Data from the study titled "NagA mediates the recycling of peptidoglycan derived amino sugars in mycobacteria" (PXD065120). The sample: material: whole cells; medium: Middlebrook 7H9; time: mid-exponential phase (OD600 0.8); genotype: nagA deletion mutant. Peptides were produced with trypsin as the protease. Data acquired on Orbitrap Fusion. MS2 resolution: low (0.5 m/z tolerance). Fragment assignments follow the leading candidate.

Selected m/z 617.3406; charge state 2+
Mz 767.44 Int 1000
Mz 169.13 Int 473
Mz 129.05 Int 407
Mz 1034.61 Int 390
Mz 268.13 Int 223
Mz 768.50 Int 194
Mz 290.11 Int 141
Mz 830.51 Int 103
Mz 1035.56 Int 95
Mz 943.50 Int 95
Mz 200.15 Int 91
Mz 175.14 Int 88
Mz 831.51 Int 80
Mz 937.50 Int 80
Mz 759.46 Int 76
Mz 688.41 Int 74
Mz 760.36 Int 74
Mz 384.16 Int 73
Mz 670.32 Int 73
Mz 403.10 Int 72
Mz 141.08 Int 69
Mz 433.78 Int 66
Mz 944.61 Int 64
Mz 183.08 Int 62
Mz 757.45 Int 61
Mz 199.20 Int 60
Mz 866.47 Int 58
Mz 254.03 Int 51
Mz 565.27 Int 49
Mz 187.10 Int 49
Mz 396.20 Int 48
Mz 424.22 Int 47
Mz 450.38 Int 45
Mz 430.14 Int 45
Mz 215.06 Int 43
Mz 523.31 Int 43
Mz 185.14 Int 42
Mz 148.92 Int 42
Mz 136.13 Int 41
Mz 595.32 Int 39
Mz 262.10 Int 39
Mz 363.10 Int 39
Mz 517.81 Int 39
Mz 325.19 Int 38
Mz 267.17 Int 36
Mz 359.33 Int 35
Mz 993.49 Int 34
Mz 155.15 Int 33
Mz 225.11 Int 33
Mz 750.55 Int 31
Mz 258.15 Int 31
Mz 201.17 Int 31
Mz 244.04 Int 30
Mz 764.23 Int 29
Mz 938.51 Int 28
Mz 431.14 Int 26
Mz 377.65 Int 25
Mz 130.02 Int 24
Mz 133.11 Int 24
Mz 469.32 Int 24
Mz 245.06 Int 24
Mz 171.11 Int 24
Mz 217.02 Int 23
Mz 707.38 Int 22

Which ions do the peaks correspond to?
- y1, 175.14
- y5, 523.31
- y6, 670.32
- y7, 767.44
- y8, 866.47
- y8++, 433.78
- y9, 937.50
- y9++, 469.32
- y10, 1034.61
- y10++, 517.81
- b2, 200.15
- b8, 768.50
- b2-NH3, 183.08
- b5-NH3, 450.38
- Imm-Y, 136.13
- y9 isotope, 938.51
- y10 isotope, 1035.56

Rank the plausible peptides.
1. AKPAVPFGGAYR | confident, 98%